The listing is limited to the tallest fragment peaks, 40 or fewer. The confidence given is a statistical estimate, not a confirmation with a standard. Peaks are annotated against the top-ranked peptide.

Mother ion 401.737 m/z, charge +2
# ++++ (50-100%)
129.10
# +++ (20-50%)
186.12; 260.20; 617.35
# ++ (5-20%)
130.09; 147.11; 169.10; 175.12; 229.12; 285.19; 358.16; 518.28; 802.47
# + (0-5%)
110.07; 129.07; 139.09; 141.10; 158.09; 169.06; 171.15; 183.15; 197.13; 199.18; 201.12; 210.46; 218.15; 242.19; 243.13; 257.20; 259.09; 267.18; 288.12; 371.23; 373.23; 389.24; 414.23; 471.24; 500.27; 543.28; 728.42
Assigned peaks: 129.10 is y1-H2O | 130.09 is y1-NH3 | 147.11 is y1 | 169.10 is b2-NH3 | 186.12 is b2 | 201.12 is VE-CO internal | 229.12 is VE internal | 242.19 is y2-H2O | 243.13 is EL internal | 257.20 is a3 | 259.09 is EE internal | 260.20 is y2 | 267.18 is b3-H2O | 285.19 is b3 | 358.16 is VEE internal | 371.23 is y3-H2O | 373.23 is y6(2+) | 389.24 is y3 | 414.23 is b4 | 471.24 is VEEL internal | 500.27 is y4-H2O | 518.28 is y4 | 543.28 is b5 | 617.35 is y5 | 728.42 is y6-NH3 | 802.47 is p
Sequences that fit:
- GKVEELK | 0.99
Modified residues: none
Molecular formula: C35H63N9O12
Theoretical neutral mass: 801.4596 Da
Cleavages seen: 6 of 6
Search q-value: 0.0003
Observed mass: 801.459 Da
Order not shown by the fragments: none

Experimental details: Sample organism: Bacillus subtilis subsp. subtilis str. 168. Conditions of this sample: strain: 168. For digestion, trypsin was used. What were the spectra measured on? Q Exactive.